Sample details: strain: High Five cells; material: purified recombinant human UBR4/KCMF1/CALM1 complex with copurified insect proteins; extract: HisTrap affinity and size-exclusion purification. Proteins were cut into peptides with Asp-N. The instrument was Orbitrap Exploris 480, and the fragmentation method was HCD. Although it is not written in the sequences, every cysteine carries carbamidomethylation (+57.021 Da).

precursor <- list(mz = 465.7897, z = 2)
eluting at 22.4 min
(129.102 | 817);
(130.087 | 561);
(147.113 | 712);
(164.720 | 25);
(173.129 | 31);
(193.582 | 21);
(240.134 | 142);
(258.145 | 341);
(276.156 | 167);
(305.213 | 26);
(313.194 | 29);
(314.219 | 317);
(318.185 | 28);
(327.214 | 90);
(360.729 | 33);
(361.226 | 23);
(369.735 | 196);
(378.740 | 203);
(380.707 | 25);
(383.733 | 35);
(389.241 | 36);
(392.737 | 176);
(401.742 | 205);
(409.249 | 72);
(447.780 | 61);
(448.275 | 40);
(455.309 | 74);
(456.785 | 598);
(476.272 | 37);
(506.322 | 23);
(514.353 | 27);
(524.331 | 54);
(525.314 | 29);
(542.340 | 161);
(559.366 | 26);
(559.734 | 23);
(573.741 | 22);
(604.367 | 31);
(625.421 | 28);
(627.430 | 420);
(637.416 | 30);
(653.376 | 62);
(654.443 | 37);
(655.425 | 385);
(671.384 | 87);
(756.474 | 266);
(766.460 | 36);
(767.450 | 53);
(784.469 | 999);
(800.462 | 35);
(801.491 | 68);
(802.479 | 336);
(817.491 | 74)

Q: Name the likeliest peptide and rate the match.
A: LGRKSIEK, probability 0.99

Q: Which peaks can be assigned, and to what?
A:
129.102  y1-18
130.087  y1-17
147.113  y1
258.145  y2-18
276.156  y2
327.214  b3
383.733  b7-18^2
389.241  y3
392.737  b7^2
409.249  y7^2
455.309  b4
456.785  prec-18^2
476.272  y4
524.331  b5-18
525.314  b5-17
542.340  b5
604.367  y5
627.430  a6
637.416  b6-18
655.425  b6
756.474  a7
766.460  b7-18
784.469  b7
800.462  y7-17
817.491  y7

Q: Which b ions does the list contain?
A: b3, b4, b5, b6 and b7.

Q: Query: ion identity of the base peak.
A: The ion b7 gives the peak at m/z 784.469; it corresponds to the first 7 residues (LGRKSIE), charge 1+.

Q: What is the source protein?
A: 60S ribosomal protein L3 (LOC113506956, A0A7E5WYP5), residues 141 to 148.